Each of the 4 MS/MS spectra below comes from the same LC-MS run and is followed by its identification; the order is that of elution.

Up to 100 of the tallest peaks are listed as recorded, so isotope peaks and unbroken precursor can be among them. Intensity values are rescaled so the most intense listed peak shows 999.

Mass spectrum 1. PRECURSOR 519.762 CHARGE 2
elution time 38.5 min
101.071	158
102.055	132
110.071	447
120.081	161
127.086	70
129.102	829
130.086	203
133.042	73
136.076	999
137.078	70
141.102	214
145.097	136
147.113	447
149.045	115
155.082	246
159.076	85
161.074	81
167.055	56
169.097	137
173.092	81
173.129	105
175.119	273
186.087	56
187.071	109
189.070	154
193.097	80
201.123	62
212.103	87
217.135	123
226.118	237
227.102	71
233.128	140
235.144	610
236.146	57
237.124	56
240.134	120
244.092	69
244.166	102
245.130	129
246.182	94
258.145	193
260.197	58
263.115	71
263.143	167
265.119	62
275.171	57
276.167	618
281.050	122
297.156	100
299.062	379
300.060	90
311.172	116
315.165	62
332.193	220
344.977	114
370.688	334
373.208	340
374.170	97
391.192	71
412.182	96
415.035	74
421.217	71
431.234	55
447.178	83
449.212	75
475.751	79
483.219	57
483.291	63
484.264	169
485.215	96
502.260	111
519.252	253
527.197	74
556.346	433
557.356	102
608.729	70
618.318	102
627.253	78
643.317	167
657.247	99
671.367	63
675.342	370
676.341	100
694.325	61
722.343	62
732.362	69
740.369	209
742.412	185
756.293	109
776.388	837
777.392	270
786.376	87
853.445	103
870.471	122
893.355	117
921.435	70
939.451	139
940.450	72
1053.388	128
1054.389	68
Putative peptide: VYTGVQDTR 0.99
PTMs: none; Bonds covered: 7 of 8; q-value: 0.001
Assignments:
- imm Q, 101.071
- imm Y, 136.076
- imm Y+i, 137.078
- y1, 175.119
- a2, 235.144
- a2+i, 236.146
- int. TGV-H2O, 240.134
- b2-H2O, 245.130
- int. TGV, 258.145
- b2, 263.143
- y2, 276.167
- y3-NH3, 374.170
- y3, 391.192
- b5-H2O, 502.260
- y5, 618.318
- y6, 675.342
- y6+i, 676.341
- y7, 776.388
- y7+i, 777.392
- y8-H2O, 921.435
- y8, 939.451
- y8+i, 940.450

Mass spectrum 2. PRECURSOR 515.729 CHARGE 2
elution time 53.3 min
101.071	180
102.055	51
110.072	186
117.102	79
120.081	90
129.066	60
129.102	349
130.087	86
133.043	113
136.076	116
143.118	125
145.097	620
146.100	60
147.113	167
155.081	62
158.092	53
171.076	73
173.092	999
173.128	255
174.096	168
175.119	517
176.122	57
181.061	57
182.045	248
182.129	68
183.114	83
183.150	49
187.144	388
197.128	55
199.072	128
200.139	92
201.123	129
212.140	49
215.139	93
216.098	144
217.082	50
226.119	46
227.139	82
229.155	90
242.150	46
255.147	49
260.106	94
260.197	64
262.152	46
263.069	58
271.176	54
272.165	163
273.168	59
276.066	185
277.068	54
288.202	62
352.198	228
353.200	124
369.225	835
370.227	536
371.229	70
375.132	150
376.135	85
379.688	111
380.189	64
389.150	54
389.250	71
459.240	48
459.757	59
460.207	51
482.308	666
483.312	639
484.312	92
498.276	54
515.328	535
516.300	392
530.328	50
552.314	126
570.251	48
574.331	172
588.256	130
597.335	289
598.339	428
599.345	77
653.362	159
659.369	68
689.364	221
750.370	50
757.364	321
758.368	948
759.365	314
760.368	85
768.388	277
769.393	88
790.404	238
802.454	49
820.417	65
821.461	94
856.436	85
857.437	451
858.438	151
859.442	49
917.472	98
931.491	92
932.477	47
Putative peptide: DM(+15.99)DTYTIR 0.90
PTMs: oxidation on M2; Bonds covered: 6 of 7; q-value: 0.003
Assignments:
- imm Y, 136.076
- y1-NH3, 158.092
- y1, 175.119
- y1+i, 176.122
- b2-CH4SO, 199.072
- b2, 263.069
- y2-NH3, 271.176
- y2, 288.202
- y3, 389.250
- y4, 552.314
- y5, 653.362
- y6, 768.388
- y6+i, 769.393
Probably mixed in: TAVC(+57.02)DIPPR [z=2] - b2 173.092, y3 369.225, y4 482.308, y5 597.335, y6 757.364, y7 856.436

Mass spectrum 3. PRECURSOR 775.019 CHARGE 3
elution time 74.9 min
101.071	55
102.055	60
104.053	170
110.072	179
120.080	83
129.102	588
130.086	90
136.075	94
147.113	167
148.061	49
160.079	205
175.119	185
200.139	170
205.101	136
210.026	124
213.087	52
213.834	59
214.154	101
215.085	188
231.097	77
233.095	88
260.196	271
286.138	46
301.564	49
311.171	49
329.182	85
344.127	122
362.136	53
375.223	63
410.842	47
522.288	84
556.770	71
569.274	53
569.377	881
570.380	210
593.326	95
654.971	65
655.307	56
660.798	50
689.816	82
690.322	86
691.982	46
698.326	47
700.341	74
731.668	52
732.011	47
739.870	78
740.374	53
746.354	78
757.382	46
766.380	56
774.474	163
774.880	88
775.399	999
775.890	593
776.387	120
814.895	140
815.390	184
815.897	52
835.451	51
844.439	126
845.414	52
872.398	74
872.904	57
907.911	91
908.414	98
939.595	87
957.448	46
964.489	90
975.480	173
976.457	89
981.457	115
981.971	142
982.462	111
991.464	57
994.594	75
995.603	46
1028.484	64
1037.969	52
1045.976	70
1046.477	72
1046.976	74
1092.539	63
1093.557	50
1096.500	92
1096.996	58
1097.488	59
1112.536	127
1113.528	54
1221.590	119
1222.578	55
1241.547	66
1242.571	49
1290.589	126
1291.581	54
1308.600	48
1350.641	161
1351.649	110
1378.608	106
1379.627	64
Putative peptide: MTEFADHLHEHMC(+57.02)DPVVVR 0.99
PTMs: carbamidomethylation on C13; Bonds covered: 13 of 18; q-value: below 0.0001
Assignments:
- imm E, 102.055
- imm M, 104.053
- imm H, 110.072
- imm F, 120.080
- y1, 175.119
- a2, 205.101
- b2-H2O, 215.085
- b2, 233.095
- b3-H2O, 344.127
- b3, 362.136
- y9(2+), 556.770
- y5, 569.377
- y5+i, 570.380
- y11(2+), 689.816
- y11(2+)+i, 690.322
- y12(2+), 746.354
- y13(2+), 814.895
- y13(2+)+i, 815.390
- y13(2+)+2i, 815.897
- y7, 844.439
- y14(2+), 872.398
- y14(2+)+i, 872.904
- y15(2+), 907.911
- y15(2+)+i, 908.414
- y8-H2O, 957.448
- y8, 975.480
- y16(2+), 981.457
- y17(2+), 1045.976
- y17(2+)+i, 1046.477
- y17(2+)+2i, 1046.976
- y18(2+), 1096.500
- y18(2+)+i, 1096.996
- y18(2+)+2i, 1097.488
- y9, 1112.536
- y11, 1378.608

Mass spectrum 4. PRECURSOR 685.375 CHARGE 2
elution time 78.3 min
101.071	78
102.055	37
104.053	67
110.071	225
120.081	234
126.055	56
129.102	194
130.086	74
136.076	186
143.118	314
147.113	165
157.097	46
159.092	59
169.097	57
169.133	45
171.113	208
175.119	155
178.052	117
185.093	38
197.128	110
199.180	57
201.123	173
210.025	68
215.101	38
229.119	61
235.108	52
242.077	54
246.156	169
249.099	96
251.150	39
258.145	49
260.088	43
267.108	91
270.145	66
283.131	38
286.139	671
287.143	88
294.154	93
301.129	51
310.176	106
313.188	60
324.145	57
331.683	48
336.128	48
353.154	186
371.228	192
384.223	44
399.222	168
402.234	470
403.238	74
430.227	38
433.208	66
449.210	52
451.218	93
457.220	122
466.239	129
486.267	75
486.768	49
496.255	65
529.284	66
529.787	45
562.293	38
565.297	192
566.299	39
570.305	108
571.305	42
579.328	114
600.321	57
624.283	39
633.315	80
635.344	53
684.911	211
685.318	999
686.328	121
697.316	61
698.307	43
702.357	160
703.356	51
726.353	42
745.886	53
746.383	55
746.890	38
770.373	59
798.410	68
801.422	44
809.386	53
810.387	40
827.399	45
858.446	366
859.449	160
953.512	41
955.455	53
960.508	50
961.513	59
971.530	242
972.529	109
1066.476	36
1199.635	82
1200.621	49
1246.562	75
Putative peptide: AVDIIGVHYPGTK 0.99
PTMs: none; Bonds covered: 9 of 12; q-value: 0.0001
Assignments:
- imm H, 110.071
- y1-H2O, 129.102
- y1-NH3, 130.086
- imm Y, 136.076
- a2, 143.118
- y1, 147.113
- int. GV, 157.097
- b2, 171.113
- int. DI-CO, 201.123
- int. VD, 215.101
- int. DI, 229.119
- a3, 258.145
- b3, 286.139
- b3+i, 287.143
- int. GVH, 294.154
- int. HY, 301.129
- a4, 371.228
- y4-H2O, 384.223
- b4, 399.222
- y4, 402.234
- y4+i, 403.238
- int. GVHY, 457.220
- y9(2+), 486.267
- y9(2+)+i, 486.768
- y5, 565.297
- y5+i, 566.299
- y11(2+), 600.321
- y6, 702.357
- y6+i, 703.356
- y7, 801.422
- y8, 858.446
- y8+i, 859.449
- y9-H2O, 953.512
- y9, 971.530
- y9+i, 972.529
- y11, 1199.635
Probably mixed in: TNHIIM(+15.99)TMGSDFQYQNAHHWYK [z=4] - y2 310.176, b3 353.154, b4 466.239, y3 496.255, b5 579.328, y4 633.315, y5 770.373, y7 955.455

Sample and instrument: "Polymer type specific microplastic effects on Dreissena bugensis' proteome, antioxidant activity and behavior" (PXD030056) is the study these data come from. Species: Dreissena rostriformis bugensis. Conditions of this sample: material: digestive gland. The digest was prepared with trypsin. MS/MS acquired on Q Exactive HF-X.